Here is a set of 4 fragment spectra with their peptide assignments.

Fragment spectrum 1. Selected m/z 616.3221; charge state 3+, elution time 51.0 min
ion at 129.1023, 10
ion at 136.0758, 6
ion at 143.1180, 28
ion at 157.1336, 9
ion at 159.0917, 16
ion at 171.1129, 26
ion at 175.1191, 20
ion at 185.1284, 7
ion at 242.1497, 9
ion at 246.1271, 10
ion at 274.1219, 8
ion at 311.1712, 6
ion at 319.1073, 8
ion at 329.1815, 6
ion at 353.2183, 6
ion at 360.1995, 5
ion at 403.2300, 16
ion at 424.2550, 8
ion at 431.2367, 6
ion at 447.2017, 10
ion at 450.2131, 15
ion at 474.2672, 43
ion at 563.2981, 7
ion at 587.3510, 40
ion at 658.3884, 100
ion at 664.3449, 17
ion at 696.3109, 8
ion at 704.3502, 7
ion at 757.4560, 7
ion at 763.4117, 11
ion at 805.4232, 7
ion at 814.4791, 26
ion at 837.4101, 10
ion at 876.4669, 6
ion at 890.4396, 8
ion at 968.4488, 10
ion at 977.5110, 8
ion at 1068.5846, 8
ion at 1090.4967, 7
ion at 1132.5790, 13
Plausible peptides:
- GLASLC[Carbamidomethyl]IGGGM[Oxidation]GVALAVER (prob. 0.99)
Fragment matches: 143.1180: a2 | 157.1336: int. LA-CO | 171.1129: b2 | 175.1191: y1 | 185.1284: int. LA | 242.1497: b3 | 246.1271: int. LC[Carbamidomethyl]-CO | 274.1219: int. LC[Carbamidomethyl] | 311.1712: b4-H2O | 319.1073: int. GGGM[Oxidation] | 329.1815: b4 | 403.2300: y3 | 424.2550: b5-H2O | 474.2672: y4 | 587.3510: y5 | 658.3884: y6 | 757.4560: y7 | 814.4791: y8 | 1068.5846: y12-CH4SO | 1090.4967: b12 | 1132.5790: y12

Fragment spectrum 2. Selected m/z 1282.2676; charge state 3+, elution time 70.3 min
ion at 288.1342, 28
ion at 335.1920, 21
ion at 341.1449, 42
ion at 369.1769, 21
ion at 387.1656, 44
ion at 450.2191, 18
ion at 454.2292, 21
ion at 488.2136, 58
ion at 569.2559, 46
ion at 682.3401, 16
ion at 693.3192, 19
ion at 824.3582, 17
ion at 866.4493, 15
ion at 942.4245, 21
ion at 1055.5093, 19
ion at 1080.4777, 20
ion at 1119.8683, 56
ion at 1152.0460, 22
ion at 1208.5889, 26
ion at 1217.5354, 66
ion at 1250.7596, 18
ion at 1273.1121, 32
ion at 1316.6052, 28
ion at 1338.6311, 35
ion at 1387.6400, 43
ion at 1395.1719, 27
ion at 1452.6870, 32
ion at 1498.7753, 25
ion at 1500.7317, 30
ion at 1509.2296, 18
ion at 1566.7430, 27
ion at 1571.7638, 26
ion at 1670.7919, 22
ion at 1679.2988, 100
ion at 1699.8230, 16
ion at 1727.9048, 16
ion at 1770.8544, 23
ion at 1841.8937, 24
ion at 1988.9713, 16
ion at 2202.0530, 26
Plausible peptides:
- AEWTPQDLDLMEINEAFAAQALAVHQQMGWDTSK (prob. 0.99)
Fragment matches: 288.1342: int. WT | 335.1920: y3 | 341.1449: int. PQD | 387.1656: b3 | 450.2191: y4 | 454.2292: int. PQDL | 488.2136: b4 | 569.2559: int. PQDLD | 682.3401: int. PQDLDL | 693.3192: y6 | 824.3582: y7 | 1080.4777: y9 | 1152.0460: y21++ | 1208.5889: y22++ | 1217.5354: y10 | 1273.1121: y23++ | 1316.6052: y11 | 1338.6311: y24++ | 1387.6400: y12 | 1395.1719: y25++ | 1452.6870: y26++ | 1500.7317: y13 | 1509.2296: y27++ | 1566.7430: y28++ | 1571.7638: y14 | 1670.7919: y30-NH3++ | 1679.2988: y30++ | 1699.8230: y15 | 1770.8544: y16 | 1841.8937: y17 | 1988.9713: y18

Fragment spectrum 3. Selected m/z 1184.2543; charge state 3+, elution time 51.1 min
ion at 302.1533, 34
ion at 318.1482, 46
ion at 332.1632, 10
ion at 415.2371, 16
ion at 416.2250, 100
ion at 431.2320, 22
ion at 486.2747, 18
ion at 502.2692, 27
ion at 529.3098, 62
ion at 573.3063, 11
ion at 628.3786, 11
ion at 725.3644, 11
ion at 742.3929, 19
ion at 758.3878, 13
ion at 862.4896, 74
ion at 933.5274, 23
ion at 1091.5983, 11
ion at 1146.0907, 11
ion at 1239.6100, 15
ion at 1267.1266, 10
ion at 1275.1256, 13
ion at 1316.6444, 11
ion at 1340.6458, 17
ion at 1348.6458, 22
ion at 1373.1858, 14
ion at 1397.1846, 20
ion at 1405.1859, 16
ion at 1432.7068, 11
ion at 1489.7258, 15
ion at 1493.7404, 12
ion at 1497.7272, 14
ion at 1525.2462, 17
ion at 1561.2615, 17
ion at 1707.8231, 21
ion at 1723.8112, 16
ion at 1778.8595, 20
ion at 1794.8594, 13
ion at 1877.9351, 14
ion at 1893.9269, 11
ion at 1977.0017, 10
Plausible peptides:
- AVM[Oxidation]LAANAIMAGDAEIVVAGGQENM[Oxidation]SAAPHVLPGSR (prob. 0.95)
- AVM[Oxidation]LAANAIM[Oxidation]AGDAEIVVAGGQENMSAAPHVLPGSR (prob. 0.05)
Fragment matches (first sequence): 318.1482: b3 | 332.1632: int. M[Oxidation]LA | 416.2250: y4 | 431.2320: b4 | 502.2692: b5 | 529.3098: y5 | 573.3063: b6 | 628.3786: y6 | 758.3878: b8 | 862.4896: y8 | 933.5274: y9 | 1091.5983: y11 | 1239.6100: y25++ | 1275.1256: y26++ | 1316.6444: b14 | 1340.6458: y27++ | 1397.1846: y28++ | 1432.7068: y29++ | 1489.7258: y30++ | 1525.2462: y31++ | 1723.8112: y17 | 1794.8594: y18 | 1893.9269: y19

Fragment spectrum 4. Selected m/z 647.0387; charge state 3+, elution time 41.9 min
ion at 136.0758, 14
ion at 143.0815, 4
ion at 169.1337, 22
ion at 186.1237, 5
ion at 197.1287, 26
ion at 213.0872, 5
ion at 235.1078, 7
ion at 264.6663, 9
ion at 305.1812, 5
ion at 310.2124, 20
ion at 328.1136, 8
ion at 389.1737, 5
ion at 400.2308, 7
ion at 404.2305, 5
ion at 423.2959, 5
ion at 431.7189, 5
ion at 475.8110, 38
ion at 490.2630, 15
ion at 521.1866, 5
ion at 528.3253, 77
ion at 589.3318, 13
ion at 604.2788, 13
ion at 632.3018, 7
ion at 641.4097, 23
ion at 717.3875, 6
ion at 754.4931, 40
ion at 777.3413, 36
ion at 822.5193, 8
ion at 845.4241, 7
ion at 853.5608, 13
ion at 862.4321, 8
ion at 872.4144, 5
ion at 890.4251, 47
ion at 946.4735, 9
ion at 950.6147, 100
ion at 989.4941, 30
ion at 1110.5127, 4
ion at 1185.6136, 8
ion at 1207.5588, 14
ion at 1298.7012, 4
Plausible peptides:
- AGKFDEEIVPVLIPQRK (prob. 0.99)
Fragment matches: 169.1337: int. VP-CO | 186.1237: int. GK | 197.1287: int. VP | 264.6663: y4++ | 310.2124: int. IVP | 389.1737: b7++ | 404.2305: b4 | 423.2959: int. PVLI | 475.8110: y8++ | 521.1866: int. FDEE | 528.3253: y4 | 641.4097: y5 | 754.4931: y6 | 777.3413: b7 | 853.5608: y7 | 862.4321: a8 | 872.4144: b8-H2O | 890.4251: b8 | 950.6147: y8 | 989.4941: b9 | 1185.6136: b11 | 1298.7012: b12

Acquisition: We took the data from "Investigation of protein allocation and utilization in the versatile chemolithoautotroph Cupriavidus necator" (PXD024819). organism=Cupriavidus necator H16. Proteolysis was carried out with trypsin. Acquired on Q Exactive HF with HCD.